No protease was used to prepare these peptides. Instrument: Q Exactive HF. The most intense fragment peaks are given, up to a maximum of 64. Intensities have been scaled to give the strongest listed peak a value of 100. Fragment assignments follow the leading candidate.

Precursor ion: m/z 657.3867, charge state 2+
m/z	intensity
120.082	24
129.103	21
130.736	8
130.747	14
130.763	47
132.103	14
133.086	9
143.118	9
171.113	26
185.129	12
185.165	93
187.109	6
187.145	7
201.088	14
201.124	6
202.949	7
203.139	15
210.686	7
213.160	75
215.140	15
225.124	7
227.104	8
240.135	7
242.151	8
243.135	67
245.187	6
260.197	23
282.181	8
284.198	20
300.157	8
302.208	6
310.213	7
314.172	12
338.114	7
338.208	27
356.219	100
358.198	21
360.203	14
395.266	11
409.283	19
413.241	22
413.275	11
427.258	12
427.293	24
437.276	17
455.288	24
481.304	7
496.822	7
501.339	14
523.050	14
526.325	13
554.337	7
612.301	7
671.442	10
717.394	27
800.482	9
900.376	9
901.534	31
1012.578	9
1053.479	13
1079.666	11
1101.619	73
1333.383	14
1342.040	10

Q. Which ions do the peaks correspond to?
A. 132.103 is y1, 260.197 is y2, 501.339 is y4, 671.442 is y6, 800.482 is y7, 901.534 is y8, 1101.619 is y10, 213.160 is b2, 284.198 is b3, 413.241 is b4, 1012.578 is y9-H2O, 185.165 is a2, 300.157 is EGI internal, 314.172 is LAE internal

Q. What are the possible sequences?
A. VLAETEGILQKL
Reliability: 99%

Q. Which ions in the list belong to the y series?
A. y1, y2, y4, y6, y7, y8 and y10.

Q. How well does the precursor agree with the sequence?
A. That is an error of -1.0 ppm, since the calculated m/z is 657.3874.

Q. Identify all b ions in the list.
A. b2, b3 and b4.

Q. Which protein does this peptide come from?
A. Kinectin (KTN1, Q86UP2), residues 1142 to 1153.